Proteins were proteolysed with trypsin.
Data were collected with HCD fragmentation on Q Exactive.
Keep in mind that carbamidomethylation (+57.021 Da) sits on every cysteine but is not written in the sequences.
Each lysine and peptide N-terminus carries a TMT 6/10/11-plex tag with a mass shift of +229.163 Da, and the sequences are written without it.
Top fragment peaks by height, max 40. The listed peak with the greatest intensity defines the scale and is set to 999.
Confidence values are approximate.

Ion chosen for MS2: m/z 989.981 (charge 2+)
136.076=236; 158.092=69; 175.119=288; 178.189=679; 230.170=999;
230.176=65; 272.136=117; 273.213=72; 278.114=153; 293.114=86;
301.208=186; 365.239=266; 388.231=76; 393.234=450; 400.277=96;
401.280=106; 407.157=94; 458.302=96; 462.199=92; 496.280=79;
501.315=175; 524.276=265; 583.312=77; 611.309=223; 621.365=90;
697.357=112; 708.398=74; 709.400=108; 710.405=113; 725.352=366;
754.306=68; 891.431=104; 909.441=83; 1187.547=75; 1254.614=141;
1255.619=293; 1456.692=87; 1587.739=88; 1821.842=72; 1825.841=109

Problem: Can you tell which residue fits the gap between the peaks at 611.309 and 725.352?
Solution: The gap comes to 114.043. The residue that fits is asparagine (N), residue mass 114.043.

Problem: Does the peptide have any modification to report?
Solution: Negative.

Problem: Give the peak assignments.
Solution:
136.076: imm(Y)
158.092: y1-17
175.119: y1
230.170: tag ion
272.136: y2-17
278.114: YN internal
293.114: YE internal
365.239: a1
388.231: y3
393.234: b1
407.157: NYE internal
462.199: NPSY internal
496.280: a2
501.315: y4
524.276: b2
583.312: a3
611.309: b3
697.357: a4
725.352: b4
754.306: PSYNYE internal
891.431: b6-18
909.441: b6
1254.614: y10

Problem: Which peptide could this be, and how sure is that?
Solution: YMSNPSYNYEIVNR - almost certain, 99%

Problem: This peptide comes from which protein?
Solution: Cytoplasmic dynein 1 heavy chain 1 (DYNC1H1, Q14204), residues 3371 to 3384.